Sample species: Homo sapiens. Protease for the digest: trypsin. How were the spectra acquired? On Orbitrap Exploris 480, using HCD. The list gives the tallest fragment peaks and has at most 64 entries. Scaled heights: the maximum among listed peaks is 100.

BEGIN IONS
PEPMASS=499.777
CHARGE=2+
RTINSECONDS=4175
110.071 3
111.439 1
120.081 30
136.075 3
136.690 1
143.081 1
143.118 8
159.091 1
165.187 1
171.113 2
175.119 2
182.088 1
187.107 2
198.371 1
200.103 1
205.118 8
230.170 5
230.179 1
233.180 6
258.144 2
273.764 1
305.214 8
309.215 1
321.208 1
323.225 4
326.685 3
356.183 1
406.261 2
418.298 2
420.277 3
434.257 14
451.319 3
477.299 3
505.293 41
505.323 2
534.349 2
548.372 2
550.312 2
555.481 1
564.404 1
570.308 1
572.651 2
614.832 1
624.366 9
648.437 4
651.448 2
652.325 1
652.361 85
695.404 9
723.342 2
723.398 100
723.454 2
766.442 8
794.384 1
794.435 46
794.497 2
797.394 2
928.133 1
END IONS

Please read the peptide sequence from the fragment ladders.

The precursor sits at m/z 499.777 with charge 2+, so the neutral mass is 997.539 Da.

b ladder, read from the N-terminal end, beginning with a proton (1.007):
b1 434.257: +433.250 = E with the terminal +304.21
b2 505.293: +71.036 = A
b3 652.361: +147.068 = F
b4 723.398: +71.037 = A
b5 794.435: +71.037 = A
The gap from the last b ion to the whole peptide (MH+, less water) is 186.10, which corresponds to a gap that may be S + V (this step gives no order)

These steps get as far as (tmtpro)-EAFAA(186.10 Da), leaving the gaps open.

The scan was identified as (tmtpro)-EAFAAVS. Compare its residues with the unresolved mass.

186.10 Da is VS, whose residues add up to 186.100.
Whole peptide: calculated 997.541 Da, measured 997.539.

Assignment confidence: 0.90
Identified fragments: 205.12: y2+ +VS; 434.26: b1+ +(tmtpro)-E; 505.29: b2+ +A; 652.36: b3+ +F; 723.40: b4+ +A; 794.44: b5+ +A; 187.11: y2-H2O+; 258.14: y3-H2O+; 406.26: a1+; 477.30: a2+; 624.37: a3+; 695.40: a4+; 766.44: a5+; 143.08: int(AA); 143.12: int(AV-CO); 171.11: int(AV); 120.08: imm(F); 305.21: cleaved tag